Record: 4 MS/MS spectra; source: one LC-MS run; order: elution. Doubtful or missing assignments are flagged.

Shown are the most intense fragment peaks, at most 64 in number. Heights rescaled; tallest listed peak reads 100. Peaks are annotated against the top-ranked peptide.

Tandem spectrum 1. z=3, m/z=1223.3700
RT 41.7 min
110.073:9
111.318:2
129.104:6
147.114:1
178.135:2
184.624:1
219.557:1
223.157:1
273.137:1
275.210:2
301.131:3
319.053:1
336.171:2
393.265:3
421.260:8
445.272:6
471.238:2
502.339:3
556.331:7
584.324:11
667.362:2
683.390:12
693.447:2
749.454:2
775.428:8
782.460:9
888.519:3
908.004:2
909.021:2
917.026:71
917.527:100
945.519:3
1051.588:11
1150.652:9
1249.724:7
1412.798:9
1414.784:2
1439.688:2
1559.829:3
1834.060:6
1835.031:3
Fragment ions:
y16++ isotope 917.527
y16++ 917.026
y9+ 1051.588
y10+ 1150.652
imm. H 110.073
y12+ 1412.798
int. LGLH 421.260
y13++ 775.428
y11+ 1249.724
y1-H2O+ 129.104
y8+ 888.519
y4+ 502.339
y2+ 275.210
int. GLHY 471.238
y1+ 147.114
Match: EQEVKQGKLLADLARRLGLHYVVYSGLENIKK
Reliability: probable
Alternative assignments: none close
Intensity explained: 73% | Observed mass: 3667.088 Da

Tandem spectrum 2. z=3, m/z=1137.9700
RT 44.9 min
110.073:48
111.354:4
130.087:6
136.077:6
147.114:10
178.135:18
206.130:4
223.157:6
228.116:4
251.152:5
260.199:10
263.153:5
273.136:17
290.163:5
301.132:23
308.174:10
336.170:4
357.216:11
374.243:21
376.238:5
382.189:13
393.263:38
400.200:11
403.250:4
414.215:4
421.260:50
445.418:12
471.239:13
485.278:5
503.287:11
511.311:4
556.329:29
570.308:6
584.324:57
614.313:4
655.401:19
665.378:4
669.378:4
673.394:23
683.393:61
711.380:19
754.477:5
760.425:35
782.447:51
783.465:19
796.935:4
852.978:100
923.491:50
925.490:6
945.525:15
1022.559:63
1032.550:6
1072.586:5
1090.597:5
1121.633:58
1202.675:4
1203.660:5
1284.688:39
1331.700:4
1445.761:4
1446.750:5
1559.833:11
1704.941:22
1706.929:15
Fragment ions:
y15++ 852.978
y9+ 1022.559
y10+ 1121.633
y8+ 923.491
int. LGLH 421.260
imm. H 110.073
y11+ 1284.688
y7+ 760.425
int. HY 301.132
y6+ 673.394
y15+ 1704.941
y3+ 374.243
y12++ 711.380
int. HY-CO 273.136
int. GLHY 471.239
y3-NH3+ 357.216
y4+ 503.287
int. HYV 400.200
y1+ 147.114
y2+ 260.199
int. GLH 308.174
imm. Y 136.077
int. LH-CO 223.157
y1-NH3+ 130.087
int. LH 251.152
b4+ 485.278
b5+ 614.313
int. LHY 414.215
Match: QEVKQ[Deamidated]GKLLADLARRLGLHYVVYSGLENIK
Reliability: possible
Alternative assignments: QEVKQGKLLADLARRLGLHYVVYSGLENIK selected as M+1, possible
The extra dalton could be deamidation or an isotope peak.
Observed mass: 3410.888 Da

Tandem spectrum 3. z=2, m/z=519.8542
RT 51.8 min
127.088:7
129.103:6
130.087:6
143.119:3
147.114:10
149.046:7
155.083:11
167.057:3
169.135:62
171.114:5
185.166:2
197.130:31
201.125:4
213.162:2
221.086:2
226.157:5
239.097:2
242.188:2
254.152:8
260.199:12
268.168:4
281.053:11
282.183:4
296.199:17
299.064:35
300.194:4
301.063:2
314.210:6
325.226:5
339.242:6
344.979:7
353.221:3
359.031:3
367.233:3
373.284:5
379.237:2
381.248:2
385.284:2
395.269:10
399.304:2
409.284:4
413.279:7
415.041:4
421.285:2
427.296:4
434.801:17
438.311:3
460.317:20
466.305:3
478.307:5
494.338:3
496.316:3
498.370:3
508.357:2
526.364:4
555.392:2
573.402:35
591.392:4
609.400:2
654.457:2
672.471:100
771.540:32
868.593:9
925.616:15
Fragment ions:
y6+ 672.471
int. PV-CO 169.135
y5+ 573.402
y7+ 771.540
int. PV 197.130
y4+ 460.317
y8++ 434.801
int. PVV 296.199
y9+ 925.616
y2+ 260.199
int. GP 155.083
y1+ 147.114
y8+ 868.593
int. GPV 254.152
int. VLSL 413.279
int. GP-CO 127.088
y1-NH3+ 130.087
y1-H2O+ 129.103
a4+ 339.242
int. LSL 314.210
y3+ 373.284
b2+ 171.114
int. VLS-H2O 282.183
b3+ 268.168
int. VLS 300.194
int. LSLL 427.296
int. PVVL 409.284
int. LS 201.125
a5+ 438.311
b5+ 466.305
a2+ 143.119
int. GPVV 353.221
int. PVVLS 496.316
b4+ 367.233
y2-H2O+ 242.188
int. VL-CO 185.166
int. VL 213.162
int. PVVLSL 609.400
y5-H2O+ 555.392
y6-H2O+ 654.457
Match: LGPVVLSLLK
Reliability: confident
Alternative assignments: none close
Intensity explained: 79% | Observed mass: 1037.694 Da

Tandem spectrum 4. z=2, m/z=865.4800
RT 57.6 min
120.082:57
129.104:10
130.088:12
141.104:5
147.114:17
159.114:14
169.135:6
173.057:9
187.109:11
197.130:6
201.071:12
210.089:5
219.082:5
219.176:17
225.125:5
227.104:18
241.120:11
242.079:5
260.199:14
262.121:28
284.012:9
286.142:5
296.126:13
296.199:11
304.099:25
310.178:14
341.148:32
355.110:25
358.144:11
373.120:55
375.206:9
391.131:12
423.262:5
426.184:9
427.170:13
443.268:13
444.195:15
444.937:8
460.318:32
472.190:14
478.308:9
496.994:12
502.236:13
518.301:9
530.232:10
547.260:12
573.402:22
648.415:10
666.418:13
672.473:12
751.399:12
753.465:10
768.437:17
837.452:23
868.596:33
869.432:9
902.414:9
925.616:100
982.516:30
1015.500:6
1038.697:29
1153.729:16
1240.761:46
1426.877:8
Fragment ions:
y9+ 925.616
b4-H2O+ 373.120
y12+ 1240.761
y8+ 868.596
y4+ 460.318
y10+ 1038.697
b3+ 304.099
y5+ 573.402
y1+ 147.114
y11+ 1153.729
int. SV-CO 159.114
b5-H2O+ 472.190
y2+ 260.199
int. MS-H2O 201.071
b4+ 391.131
y6+ 672.473
y1-NH3+ 130.088
int. PVV 296.199
int. SV 187.109
y1-H2O+ 129.104
b2+ 173.057
int. PV 197.130
int. PV-CO 169.135
int. DLG 286.142
int. MS 219.082
Match: DGMSVSDLGPVVLSLLK
Reliability: confident
Alternative assignments: none close
Intensity explained: 49% | Observed mass: 1728.945 Da

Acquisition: Source species: Homo sapiens. Fragmentation used: HCD.